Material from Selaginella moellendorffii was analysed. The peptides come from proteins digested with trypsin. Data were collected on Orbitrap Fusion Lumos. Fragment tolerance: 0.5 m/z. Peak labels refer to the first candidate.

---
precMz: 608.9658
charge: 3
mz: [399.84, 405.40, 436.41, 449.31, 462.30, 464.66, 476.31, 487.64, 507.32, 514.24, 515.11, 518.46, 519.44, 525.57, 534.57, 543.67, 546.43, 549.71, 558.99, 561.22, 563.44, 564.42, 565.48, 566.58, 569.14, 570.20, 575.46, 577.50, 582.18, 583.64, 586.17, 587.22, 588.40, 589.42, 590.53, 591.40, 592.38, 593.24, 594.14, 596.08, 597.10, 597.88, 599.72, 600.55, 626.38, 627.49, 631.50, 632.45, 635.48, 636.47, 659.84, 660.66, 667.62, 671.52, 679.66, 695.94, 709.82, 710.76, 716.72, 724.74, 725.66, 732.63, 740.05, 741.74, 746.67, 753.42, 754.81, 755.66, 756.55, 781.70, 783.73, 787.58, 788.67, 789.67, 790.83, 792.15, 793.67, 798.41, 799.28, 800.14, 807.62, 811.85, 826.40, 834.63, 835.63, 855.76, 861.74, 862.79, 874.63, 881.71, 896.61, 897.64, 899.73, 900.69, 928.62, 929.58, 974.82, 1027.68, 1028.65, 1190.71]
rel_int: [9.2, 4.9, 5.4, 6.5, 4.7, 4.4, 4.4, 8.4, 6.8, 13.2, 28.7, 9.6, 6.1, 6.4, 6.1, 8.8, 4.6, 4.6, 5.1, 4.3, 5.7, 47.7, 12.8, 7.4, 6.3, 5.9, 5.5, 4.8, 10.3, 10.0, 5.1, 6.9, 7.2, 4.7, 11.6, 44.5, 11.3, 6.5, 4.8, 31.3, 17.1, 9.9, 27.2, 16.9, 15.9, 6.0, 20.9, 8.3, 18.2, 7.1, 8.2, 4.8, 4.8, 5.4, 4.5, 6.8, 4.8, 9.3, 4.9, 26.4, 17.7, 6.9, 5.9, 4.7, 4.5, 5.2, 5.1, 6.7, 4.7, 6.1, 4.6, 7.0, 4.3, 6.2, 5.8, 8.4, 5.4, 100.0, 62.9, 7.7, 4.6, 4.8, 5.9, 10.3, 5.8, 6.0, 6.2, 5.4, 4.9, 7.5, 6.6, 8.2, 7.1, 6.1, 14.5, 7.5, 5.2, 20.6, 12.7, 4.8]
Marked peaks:
436.41 → y3
507.32 → y4
564.42 → y5
635.48 → y6
798.41 → y7
399.84 → y7++
897.64 → y8
792.15 → y15++
671.52 → b6
928.62 → b9
1027.68 → b10
514.24 → b10++
1190.71 → b11
596.08 → b11++
631.50 → b12++
659.84 → b13++
565.48 → y5 iso1
636.47 → y6 iso1
799.28 → y7 iso1
929.58 → b9 iso1
1028.65 → b10 iso1
Best candidate: IEEELGDAAVYAGANFR
Conf.: 99%
Competing matches: none
Mods: none | Share of listed intensity explained: 40% | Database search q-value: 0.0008 | Residues whose order the peaks leave open: I1-E2, E3-G6, D7-A9, N15-R17